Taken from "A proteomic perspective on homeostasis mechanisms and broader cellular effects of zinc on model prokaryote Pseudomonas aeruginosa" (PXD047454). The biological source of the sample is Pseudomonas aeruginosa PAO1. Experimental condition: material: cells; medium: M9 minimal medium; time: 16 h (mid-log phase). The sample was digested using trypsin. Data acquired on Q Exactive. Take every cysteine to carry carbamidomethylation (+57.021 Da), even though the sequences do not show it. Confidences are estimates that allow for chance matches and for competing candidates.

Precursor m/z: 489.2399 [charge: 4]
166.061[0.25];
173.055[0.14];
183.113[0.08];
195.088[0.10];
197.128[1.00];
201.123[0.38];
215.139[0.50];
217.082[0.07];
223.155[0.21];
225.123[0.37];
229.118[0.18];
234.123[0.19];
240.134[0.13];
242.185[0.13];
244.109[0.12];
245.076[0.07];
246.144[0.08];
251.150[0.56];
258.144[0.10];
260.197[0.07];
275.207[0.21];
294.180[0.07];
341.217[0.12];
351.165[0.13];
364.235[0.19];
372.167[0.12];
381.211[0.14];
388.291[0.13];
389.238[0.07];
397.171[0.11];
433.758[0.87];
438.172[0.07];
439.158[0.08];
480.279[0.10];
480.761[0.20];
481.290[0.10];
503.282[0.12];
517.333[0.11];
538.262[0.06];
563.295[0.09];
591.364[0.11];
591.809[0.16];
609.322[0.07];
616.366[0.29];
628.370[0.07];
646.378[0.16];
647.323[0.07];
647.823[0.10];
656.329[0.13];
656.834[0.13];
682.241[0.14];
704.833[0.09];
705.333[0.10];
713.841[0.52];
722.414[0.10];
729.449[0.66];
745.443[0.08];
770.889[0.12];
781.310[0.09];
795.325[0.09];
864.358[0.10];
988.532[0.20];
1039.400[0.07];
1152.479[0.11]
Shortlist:
- ELGDIDEGHNEVEELKK | 0.99
Chemical formula: C82H132N22O33 | Calculated monoisotopic mass: 1952.9327 Da | Precursor error: -1.1 ppm | Explained intensity: 30% | Precursor neutral mass: 1952.930 Da
Peak assignments: 215.139 = a2 | 225.123 = b2-H2O | 275.207 = y2 | 388.291 = y3 | 397.171 = b4-H2O | 438.172 = EGHN internal | 439.158 = DEGH internal | 517.333 = y4 | 563.295 = y9++ | 591.809 = y10++ | 628.370 = y5-H2O | 646.378 = y5 | 647.323 = y11-H2O++ | 647.823 = y11-H2O++ isotope | 656.329 = y11++ | 656.834 = y11++ isotope | 704.833 = y12-H2O++ | 705.333 = y12-NH3++ | 713.841 = y12++ | 745.443 = y6 | 988.532 = y8